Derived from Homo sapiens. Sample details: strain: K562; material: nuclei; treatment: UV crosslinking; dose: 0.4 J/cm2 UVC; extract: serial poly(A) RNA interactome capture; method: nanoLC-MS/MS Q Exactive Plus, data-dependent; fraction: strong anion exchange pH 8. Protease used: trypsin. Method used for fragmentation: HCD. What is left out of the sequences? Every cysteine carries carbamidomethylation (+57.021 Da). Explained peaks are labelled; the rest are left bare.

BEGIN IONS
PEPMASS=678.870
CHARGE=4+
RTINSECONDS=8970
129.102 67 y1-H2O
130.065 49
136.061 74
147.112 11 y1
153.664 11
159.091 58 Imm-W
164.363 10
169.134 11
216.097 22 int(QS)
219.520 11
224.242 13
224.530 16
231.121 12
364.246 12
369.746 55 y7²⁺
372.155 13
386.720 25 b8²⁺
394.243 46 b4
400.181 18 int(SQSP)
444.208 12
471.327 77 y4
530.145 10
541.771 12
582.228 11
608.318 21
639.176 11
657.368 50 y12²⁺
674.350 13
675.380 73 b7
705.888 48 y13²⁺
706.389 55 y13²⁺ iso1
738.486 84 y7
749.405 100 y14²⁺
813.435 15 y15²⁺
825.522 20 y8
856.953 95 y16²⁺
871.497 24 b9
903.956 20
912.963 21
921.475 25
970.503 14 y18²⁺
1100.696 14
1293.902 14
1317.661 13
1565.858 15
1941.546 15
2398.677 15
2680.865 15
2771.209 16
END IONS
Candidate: KPPAPPSPVQSQSPSTNWSPAVPVKK at M+1
Confidence in the match: probable, 85%
Alternatives: none close
Elemental formula: C123H195N33O36 | Source protein: Serine/arginine repetitive matrix protein 1 (SRRM1, Q8IYB3) | Taxon: Homo sapiens | Precursor neutral mass: 2711.451 Da (M+1 peak)